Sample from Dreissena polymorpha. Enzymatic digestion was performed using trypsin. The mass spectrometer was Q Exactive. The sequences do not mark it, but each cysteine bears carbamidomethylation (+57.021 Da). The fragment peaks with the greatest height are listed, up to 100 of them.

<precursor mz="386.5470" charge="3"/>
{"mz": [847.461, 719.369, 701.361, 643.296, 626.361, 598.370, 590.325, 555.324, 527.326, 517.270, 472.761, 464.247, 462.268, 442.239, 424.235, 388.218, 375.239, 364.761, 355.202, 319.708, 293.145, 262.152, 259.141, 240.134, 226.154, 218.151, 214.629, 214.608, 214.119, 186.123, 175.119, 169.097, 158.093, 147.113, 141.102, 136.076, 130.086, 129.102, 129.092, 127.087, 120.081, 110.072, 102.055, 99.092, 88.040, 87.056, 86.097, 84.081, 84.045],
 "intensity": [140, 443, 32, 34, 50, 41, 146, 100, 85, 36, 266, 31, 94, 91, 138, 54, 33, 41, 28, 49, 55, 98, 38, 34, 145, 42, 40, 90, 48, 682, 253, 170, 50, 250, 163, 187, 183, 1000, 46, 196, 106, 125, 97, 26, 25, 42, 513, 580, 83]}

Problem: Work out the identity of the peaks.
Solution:
84.045: imm(E-H2O)
84.081: imm(K-NH3)
86.097: imm(L/I)
87.056: a1
102.055: imm(E)
158.093: y1-NH3
175.119: y1
186.123: a2
214.119: b2
226.154: internal PK
262.152: y2
375.239: y3
424.235: y7++
462.268: y4
464.247: y8-NH3++
472.761: y8++
590.325: y5
701.361: y6-H2O
719.369: y6
847.461: y7

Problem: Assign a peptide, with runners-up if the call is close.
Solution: NVPKEQSISR 99%

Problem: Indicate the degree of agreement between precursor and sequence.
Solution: Expected m/z 386.5473; deviation -0.7 ppm.

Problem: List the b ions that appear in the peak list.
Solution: b2.

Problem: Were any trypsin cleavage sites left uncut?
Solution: The sequence shows 1: after K4.

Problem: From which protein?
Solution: Serine/threonine-protein kinase 11-interacting protein (DPMN_056836, A0A9D4CV64), residues 830 to 839.